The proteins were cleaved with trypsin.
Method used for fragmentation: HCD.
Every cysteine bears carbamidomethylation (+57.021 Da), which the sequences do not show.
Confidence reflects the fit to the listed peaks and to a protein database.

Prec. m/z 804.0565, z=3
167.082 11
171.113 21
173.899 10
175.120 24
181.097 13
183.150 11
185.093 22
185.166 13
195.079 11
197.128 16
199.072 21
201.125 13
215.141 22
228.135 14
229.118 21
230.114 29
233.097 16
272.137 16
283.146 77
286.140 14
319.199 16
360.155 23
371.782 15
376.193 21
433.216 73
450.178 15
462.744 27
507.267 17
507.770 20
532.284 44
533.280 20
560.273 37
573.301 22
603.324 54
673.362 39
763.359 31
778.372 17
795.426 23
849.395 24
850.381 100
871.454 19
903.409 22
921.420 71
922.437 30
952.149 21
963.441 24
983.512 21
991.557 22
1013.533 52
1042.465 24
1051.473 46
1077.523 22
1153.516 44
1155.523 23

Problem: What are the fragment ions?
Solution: {"175.12": "y(1)", "376.19": "y(3)", "433.22": "y(4)", "532.28": "y(5)", "603.32": "y(6)", "763.36": "y(7)", "850.38": "y(8)", "921.42": "y(9)", "1153.52": "y(11)", "185.09": "b(2)", "560.27": "b(5)", "673.36": "b(6)", "871.45": "b(8)", "1013.53": "b(10)", "272.14": "y(2)-NH3", "903.41": "y(9)-H2O", "167.08": "b(2)-H2O", "171.11": "AV internal", "197.13": "LT-H2O internal", "201.13": "DI-CO internal", "215.14": "LT internal", "228.14": "AVG internal", "229.12": "DI internal", "233.10": "TM internal", "360.16": "PFD internal"}

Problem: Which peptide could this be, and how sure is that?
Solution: SPFDILPTAAMLTMASCAVGSNR
Posterior probability: 0.99

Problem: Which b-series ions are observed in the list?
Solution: b2, b5, b6, b8 and b10.

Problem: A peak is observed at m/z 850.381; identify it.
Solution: mz=850.381; ion=y(8); description=the last 8 residues (SCAVGSNR), charge 1+

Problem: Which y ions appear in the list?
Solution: y1, y3, y4, y5, y6, y7, y8, y9 and y11.

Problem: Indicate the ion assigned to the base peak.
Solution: Peak at m/z 850.381, assigned y(8): the last 8 residues (SCAVGSNR), charge 1+.